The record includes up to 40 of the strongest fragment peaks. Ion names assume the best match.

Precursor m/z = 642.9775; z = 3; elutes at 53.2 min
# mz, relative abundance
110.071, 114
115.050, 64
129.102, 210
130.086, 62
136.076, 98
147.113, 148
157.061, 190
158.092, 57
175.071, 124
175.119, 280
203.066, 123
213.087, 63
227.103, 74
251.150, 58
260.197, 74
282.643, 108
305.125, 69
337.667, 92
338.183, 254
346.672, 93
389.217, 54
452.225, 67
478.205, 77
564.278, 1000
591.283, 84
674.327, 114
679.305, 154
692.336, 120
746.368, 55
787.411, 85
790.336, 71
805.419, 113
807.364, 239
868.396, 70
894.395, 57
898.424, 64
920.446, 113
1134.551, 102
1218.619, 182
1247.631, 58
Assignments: 110.071 immonium H, 136.076 immonium Y, 158.092 y_1-NH3+, 175.071 a_2+, 175.119 y_1+, 203.066 b_2+, 213.087 int(DP), 227.103 int(PE), 251.150 int(HL), 282.643 y_4++, 338.183 y_2+, 478.205 int(PN(deam)QH), 564.278 y_4+, 679.305 y_5+, 692.336 int(PN(deam)QHLT), 790.336 y_6-NH3+, 807.364 y_6+, 868.396 b_15-NH3++, 894.395 b_8+, 920.446 y_7+
ID: SDPN(deam)QHLTIIQDPEYR
Certainty: 60%
Not ruled out: SDPNQ(deam)HLTIIQDPEYR - 40%
The fragments leave the site open.
Source protein: Glycogen debranching enzyme (AGL, P35573)

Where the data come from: organism=Homo sapiens. Sample details: clinical group: histologically normal; time: adult; material: retina; extract: SDS-PAGE gel protein fractionation; method: gel fractionation, LTQ Orbitrap Elite; fraction: 04. Digestion of the proteins employed trypsin. The data were collected using HCD fragmentation.